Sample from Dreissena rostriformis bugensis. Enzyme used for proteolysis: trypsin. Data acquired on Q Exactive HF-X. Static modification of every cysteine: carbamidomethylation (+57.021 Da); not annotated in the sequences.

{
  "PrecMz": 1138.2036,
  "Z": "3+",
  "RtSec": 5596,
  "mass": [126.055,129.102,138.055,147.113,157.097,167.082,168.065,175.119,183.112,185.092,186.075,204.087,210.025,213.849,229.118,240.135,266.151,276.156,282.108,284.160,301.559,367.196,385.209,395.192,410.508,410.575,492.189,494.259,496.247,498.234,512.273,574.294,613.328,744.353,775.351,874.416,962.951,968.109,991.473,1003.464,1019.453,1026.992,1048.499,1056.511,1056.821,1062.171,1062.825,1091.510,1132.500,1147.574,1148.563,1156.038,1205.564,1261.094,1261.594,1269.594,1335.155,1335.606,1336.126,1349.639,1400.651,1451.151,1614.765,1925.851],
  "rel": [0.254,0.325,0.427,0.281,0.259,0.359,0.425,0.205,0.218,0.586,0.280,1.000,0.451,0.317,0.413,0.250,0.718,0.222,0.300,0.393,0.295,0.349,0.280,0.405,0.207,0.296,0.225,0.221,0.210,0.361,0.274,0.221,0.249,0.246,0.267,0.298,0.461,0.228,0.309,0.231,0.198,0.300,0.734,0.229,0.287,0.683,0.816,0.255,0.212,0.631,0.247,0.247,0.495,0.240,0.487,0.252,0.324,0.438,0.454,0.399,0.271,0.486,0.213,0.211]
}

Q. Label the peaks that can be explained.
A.
147.113,y1+
276.156,y2+
991.473,y8+
496.247,y8++
1048.499,y9+
1147.574,y10+
574.294,y10++
1349.639,y12+
962.951,y17++
1026.992,y18++
1091.510,y19++
1156.038,y20++
1205.564,y21++
1269.594,y22++
1400.651,y24++
1451.151,y25++
1062.171,y28+++
229.118,b2+
512.273,b5+
613.328,b6+
744.353,b7+
1003.464,b9+
129.102,y1-H2O+
1261.094,y22-NH3++
395.192,b4-H2O+
494.259,b5-H2O+
266.151,PSV-H2O internal
284.160,PSV internal
385.209,PSVT internal
1261.594,y22-NH3++ isotope

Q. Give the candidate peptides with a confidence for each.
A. IDPSVTMMQVEEKPDVTYSDVGGCKEQIEK (99%)